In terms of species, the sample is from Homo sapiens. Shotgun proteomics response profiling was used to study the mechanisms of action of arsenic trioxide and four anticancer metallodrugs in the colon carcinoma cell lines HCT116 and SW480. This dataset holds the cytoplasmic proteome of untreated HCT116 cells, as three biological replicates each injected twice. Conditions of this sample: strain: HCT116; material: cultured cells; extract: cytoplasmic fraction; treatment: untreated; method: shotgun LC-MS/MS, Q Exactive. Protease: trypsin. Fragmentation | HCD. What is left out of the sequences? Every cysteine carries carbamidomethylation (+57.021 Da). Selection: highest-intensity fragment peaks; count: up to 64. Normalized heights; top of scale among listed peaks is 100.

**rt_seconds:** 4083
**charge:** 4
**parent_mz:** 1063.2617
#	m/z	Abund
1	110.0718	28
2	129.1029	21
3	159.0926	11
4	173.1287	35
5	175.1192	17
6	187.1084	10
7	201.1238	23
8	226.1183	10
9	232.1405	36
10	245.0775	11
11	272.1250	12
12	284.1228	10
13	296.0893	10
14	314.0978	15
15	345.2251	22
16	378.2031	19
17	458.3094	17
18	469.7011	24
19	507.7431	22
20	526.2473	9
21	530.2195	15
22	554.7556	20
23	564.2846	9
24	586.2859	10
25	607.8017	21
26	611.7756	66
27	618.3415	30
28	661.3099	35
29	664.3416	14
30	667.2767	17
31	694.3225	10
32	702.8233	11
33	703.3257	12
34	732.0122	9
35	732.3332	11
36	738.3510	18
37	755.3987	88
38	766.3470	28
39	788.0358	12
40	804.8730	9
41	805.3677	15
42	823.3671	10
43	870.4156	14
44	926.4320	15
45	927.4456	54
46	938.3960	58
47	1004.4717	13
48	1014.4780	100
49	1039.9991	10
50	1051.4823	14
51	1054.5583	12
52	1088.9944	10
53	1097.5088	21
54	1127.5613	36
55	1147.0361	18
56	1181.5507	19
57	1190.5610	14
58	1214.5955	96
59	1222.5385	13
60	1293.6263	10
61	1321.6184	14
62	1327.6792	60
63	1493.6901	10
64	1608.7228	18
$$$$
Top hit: DEERHVGDLGNVTADKDGVADVSIEDSVISLSGDHCIIGR, probability 0.99
Mods: only the fixed ones; Chemical formula: C175H285N53O68S; Intensity explained: 90%; Backbone bonds with an ion: 29 of 39; Source protein: Superoxide dismutase [Cu-Zn] (SOD1, P00441); Protein positions: 77-116; Protein's organism: Homo sapiens; Precursor neutral mass: 4249.018 Da
Annotation: immonium H = 110.0718, internal-VT-CO = 173.1287, y1 = 175.1192, internal-VS = 187.1084, internal-VT = 201.1238, y2 = 232.1405, b2 = 245.0775, internal-VGD = 272.1250, y3 = 345.2251, y6^2 = 378.2031, y4 = 458.3094, b8^2 = 469.7011, y9^2 = 507.7431, b9^2 = 526.2473, b4 = 530.2195, b10^2 = 554.7556, y10^2 = 564.2846, y11^2 = 607.8017, b11^2 = 611.7756, y5 = 618.3415, b12^2 = 661.3099, y12^2 = 664.3416, b5 = 667.2767, b13-H2O^2 = 702.8233, b13-NH3^2 = 703.3257, b21^3 = 732.0122, b14-H2O^2 = 738.3510, y6 = 755.3987, b6 = 766.3470, b15^2 = 804.8730, b7-H2O = 805.3677, b7 = 823.3671, b17^2 = 926.4320, y8 = 927.4456, b8 = 938.3960, b19^2 = 1004.4717, y9 = 1014.4780, b20^2 = 1039.9991, b9 = 1051.4823, b21-NH3^2 = 1088.9944, b21^2 = 1097.5088, y10 = 1127.5613, b22^2 = 1147.0361, b23-H2O^2 = 1181.5507, b23^2 = 1190.5610, y11 = 1214.5955, b11 = 1222.5385, a12 = 1293.6263, b12 = 1321.6184, y12 = 1327.6792, b14 = 1493.6901, b15 = 1608.7228